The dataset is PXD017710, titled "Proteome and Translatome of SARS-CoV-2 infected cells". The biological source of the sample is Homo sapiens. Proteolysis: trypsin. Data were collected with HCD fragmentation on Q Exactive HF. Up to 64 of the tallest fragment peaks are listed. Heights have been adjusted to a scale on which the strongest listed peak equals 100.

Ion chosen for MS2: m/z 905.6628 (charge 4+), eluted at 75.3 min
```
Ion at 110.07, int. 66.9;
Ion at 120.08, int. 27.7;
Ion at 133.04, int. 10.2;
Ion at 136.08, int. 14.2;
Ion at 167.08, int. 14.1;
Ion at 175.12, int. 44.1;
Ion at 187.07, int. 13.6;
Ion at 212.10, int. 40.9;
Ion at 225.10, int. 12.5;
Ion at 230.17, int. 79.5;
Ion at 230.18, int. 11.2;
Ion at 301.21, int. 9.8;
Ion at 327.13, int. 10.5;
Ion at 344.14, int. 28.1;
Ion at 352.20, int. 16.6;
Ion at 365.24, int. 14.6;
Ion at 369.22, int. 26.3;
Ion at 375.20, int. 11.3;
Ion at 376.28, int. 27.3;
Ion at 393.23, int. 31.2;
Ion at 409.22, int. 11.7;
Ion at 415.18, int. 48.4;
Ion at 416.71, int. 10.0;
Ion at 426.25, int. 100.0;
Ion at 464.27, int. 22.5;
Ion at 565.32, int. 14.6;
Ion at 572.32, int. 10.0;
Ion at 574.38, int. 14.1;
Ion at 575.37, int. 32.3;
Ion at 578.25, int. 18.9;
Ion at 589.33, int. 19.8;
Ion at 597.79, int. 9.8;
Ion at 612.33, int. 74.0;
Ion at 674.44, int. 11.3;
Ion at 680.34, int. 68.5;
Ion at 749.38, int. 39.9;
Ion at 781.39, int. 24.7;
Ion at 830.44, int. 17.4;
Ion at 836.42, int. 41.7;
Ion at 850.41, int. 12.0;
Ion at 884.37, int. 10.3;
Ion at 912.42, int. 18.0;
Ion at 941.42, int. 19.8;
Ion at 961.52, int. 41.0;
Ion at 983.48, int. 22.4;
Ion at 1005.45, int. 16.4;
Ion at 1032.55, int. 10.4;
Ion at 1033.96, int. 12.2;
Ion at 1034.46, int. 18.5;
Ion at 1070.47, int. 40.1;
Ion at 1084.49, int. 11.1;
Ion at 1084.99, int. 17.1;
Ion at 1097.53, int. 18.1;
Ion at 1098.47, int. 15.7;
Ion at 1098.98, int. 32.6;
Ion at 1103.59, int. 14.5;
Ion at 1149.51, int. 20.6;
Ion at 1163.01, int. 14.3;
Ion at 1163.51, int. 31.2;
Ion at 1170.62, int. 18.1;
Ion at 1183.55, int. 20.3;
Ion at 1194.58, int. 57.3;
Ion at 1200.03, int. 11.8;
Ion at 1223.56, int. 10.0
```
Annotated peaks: 110.07: imm H, 120.08: imm F, 133.04: imm C(cam), 136.08: imm Y, 175.12: y1, 187.07: int(EG), 212.10: int(PN), 225.10: int(SH), 230.17: cleaved tag, 352.20: y3-NH3, 365.24: a1, 369.22: y3, 375.20: y6++, 393.23: b1, 409.22: y4-NH3, 426.25: y4, 464.27: b2, 565.32: b3, 597.79: y10++, 612.33: y5, 680.34: b4, 749.38: y6, 781.39: b5, 836.42: y7, 912.42: b13++, 941.42: b6, 983.48: y8, 1005.45: b15++, 1033.96: b16++, 1034.46: b16++ isotope, 1070.47: b7, 1097.53: y9, 1163.01: b18++, 1163.51: b18++ isotope, 1183.55: b8, 1194.58: y10
Match: (tmt)-YATDTC(cam)ELPEREEGEGEETPNFSHWGPPR - 99%
Molecular formula: C153[13C]4H228N41[15N]O55S | Intensity explained: 69% | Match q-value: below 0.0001 | Residues whose order the peaks leave open: P9-E13, G14-E15